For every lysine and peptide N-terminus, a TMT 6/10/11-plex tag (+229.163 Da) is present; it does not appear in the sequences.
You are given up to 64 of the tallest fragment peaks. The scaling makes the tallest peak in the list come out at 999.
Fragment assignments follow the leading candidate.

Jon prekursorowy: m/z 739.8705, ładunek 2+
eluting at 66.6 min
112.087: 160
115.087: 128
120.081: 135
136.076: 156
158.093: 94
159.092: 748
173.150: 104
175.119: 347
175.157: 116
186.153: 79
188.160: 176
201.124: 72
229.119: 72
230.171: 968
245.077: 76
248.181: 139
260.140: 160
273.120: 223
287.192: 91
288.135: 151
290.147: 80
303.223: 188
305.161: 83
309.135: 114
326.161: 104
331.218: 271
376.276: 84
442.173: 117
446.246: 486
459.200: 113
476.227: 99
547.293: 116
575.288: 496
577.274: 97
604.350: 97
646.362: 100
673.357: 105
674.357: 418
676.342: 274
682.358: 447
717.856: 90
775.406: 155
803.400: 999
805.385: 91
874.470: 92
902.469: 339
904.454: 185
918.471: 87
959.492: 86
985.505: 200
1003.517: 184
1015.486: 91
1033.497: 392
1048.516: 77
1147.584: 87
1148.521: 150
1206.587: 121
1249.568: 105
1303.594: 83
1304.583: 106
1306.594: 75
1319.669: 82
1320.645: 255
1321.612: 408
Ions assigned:
imm R-NH3: 112.087
imm W: 159.092
int(VT): 201.124
int(EV): 229.119
whole tag: 230.171
int(DE): 245.077
int(TW-CO): 260.140
y2-NH3: 273.120
int(TW): 288.135
y2: 290.147
a1: 303.223
b1: 331.218
b2: 446.246
y3-NH3: 459.200
y3: 476.227
a3: 547.293
b3: 575.288
y4: 577.274
a4: 646.362
b9 2+: 673.357
b4: 674.357
y5: 676.342
a5: 775.406
b5: 803.400
y6: 805.385
a6: 874.470
b6: 902.469
y7: 904.454
b7-H2O: 985.505
b7: 1003.517
y8-H2O: 1015.486
y8: 1033.497
y9: 1148.521
Candidates:
1. TDEVEVTWRD - 0.99
Elemental formula: C61[13C]4H100N15[15N]O23; Calculated monoisotopic mass: 1477.7252 Da; Intensity explained: 66%; Cleavages seen: 9 of 9; Protein match: tRNA N6-adenosine threonylcarbamoyltransferase (OSGEP, Q9NPF4); Protein positions: 326-335; Observed mass: 1477.726 Da; Order taken from the database: none

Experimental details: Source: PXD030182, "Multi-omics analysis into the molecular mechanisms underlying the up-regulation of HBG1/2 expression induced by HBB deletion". Taxonomy: Homo sapiens. Experimental condition: strain: HUDEP2; material: cells; mixed conditions: wild type and HBB knockout. Enzyme: trypsin. Recorded with HCD fragmentation (instrument: LTQ Orbitrap).